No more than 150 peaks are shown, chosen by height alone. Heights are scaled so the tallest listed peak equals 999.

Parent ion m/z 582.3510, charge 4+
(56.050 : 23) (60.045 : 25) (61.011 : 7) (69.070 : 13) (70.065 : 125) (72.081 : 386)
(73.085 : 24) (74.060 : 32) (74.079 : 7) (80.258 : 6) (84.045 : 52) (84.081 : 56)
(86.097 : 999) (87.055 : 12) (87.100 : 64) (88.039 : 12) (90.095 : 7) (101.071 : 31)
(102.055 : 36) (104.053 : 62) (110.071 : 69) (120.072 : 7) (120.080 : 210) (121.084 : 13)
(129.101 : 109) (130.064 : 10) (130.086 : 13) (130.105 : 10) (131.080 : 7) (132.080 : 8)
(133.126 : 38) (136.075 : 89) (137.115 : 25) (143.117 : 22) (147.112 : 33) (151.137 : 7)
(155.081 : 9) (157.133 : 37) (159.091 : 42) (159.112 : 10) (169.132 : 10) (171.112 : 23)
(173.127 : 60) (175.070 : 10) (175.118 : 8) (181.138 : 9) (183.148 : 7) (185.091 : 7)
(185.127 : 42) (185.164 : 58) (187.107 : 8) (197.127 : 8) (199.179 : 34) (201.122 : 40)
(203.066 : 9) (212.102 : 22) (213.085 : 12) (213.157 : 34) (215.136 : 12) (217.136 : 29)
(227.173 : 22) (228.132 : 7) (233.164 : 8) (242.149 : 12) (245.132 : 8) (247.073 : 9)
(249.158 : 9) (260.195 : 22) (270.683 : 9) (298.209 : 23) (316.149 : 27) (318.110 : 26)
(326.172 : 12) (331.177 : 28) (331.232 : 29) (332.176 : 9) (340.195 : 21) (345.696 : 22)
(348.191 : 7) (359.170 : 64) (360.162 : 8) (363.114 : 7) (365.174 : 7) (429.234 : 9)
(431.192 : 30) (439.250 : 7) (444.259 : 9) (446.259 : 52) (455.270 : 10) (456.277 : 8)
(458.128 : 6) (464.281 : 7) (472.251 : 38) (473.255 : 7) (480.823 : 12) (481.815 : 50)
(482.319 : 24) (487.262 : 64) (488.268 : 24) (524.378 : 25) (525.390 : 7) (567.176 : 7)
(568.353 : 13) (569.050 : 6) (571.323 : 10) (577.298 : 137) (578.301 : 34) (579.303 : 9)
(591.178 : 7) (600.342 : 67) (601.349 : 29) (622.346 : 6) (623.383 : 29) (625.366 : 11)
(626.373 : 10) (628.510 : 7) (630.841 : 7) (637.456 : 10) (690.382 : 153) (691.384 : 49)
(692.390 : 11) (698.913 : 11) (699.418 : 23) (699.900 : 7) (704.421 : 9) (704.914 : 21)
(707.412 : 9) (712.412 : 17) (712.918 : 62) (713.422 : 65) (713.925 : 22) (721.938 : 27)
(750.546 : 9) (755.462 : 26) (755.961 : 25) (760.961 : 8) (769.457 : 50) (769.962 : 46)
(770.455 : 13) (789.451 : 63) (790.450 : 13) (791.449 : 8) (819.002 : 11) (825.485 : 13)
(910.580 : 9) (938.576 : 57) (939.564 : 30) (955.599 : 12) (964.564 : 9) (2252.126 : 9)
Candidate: ALRNLGSLLKPGGFLVIMDALK
Estimated confidence: 99%
Other possibilities: none close
Molecular formula: C107H184N28O27S | Precursor mass error: +6.1 ppm | Matched intensity: 73% | Neutral mass: 2325.375 Da | Residues the ladder does not order: A1-L2, R3-N4, G6-S7, K10-F14
Identified fragments:
147.112: y1
74.060: y1^2
260.195: y2
331.232: y3
446.259: y4
577.298: y5
690.382: y6
345.696: y6^2
789.451: y7
185.127: b2
455.270: b4
568.353: b5
712.412: b7
825.485: b8
938.576: b9
712.918: b14^2
769.457: b15^2
819.002: b16^2
129.101: y1-H2O
130.086: y1-NH3
429.234: y4-NH3
622.346: y12-NH3^2
348.191: b7-NH3^2
157.133: a2
910.580: a9
143.117: internal-LG-CO
155.081: internal-PG
171.112: internal-LG
173.127: internal-SL-CO
185.164: internal-LV-CO
199.179: internal-LL-CO
201.122: internal-SL
212.102: internal-PGG
213.157: internal-LV
217.136: internal-IM-CO
227.173: internal-LL
228.132: internal-NL
245.132: internal-IM
247.073: internal-MD
318.110: internal-MDA
340.195: internal-KPGG
359.170: internal-PGGF
431.192: internal-IMDA
472.251: internal-PGGFL
571.323: internal-PGGFLV
60.045: Imm-S
70.065: Imm-P
72.081: Imm-V
84.081: Imm-K-NH3
86.097: Imm-L/I
87.055: Imm-N
88.039: Imm-D
104.053: Imm-M
120.080: Imm-F
73.085: Imm-V M+1
87.100: Imm-L/I M+1
121.084: Imm-F M+1
130.105: y1-H2O M+1
473.255: internal-PGGFL M+1
578.301: y5 M+1
579.303: y5 M+2
691.384: y6 M+1
692.390: y6 M+2
713.422: b14^2 M+1
713.925: b14^2 M+2
769.962: b15^2 M+1
790.450: y7 M+1
791.449: y7 M+2

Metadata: Biological source: Homo sapiens. Sample conditions: strain: U2OS; material: cells; method: SILAC labelling, Q Exactive. Enzyme: trypsin. Fragmentation type: HCD.